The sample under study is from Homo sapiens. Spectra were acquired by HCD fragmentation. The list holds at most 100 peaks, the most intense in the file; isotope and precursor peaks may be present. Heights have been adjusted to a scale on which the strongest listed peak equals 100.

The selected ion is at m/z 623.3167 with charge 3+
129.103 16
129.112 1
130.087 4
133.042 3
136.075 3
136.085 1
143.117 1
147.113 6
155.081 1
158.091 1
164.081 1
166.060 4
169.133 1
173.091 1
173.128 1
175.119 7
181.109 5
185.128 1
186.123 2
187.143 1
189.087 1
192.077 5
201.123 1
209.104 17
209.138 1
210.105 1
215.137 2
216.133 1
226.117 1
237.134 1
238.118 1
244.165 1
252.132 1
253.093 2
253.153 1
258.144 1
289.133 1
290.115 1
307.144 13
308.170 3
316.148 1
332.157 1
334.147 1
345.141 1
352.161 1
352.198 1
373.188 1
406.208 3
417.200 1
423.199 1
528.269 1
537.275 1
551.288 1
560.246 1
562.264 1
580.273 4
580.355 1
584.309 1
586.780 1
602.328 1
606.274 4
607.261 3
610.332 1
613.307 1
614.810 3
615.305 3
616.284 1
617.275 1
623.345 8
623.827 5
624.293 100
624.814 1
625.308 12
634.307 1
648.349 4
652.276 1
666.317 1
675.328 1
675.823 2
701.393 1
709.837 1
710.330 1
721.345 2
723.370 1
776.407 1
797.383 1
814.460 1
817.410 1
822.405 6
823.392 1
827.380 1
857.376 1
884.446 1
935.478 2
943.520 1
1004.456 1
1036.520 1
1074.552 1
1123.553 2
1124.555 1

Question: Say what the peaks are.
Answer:
| m/z | ion |
|---|---|
| 147.113 | y1 |
| 307.144 | y2 |
| 406.208 | y3 |
| 721.345 | y6 |
| 822.405 | y7 |
| 935.478 | y8 |
| 1036.520 | y9 |
| 1123.553 | y10 |
| 723.370 | y13++ |
| 209.104 | b2 |
| 308.170 | b3 |
| 423.199 | b4 |
| 560.246 | b5 |
| 617.275 | b6 |
| 373.188 | b7++ |
| 675.328 | b13++ |
| 129.103 | y1-H2O |
| 130.087 | y1-NH3 |
| 289.133 | y2-H2O |
| 290.115 | y2-NH3 |
| 666.317 | b13-H2O++ |
| 181.109 | a2 |
| 316.148 | internal DSL |
| 352.161 | internal HVD |
| 133.042 | Imm-C(cam) |
| 210.105 | b2 iso1 |
| 1124.555 | y10 iso1 |

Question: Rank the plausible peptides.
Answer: AHVDHGKSTLTDSLVC(cam)K
Match probability: 0.99

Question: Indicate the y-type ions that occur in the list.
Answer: y1, y2, y3, y6, y7, y8, y9, y10 and y13.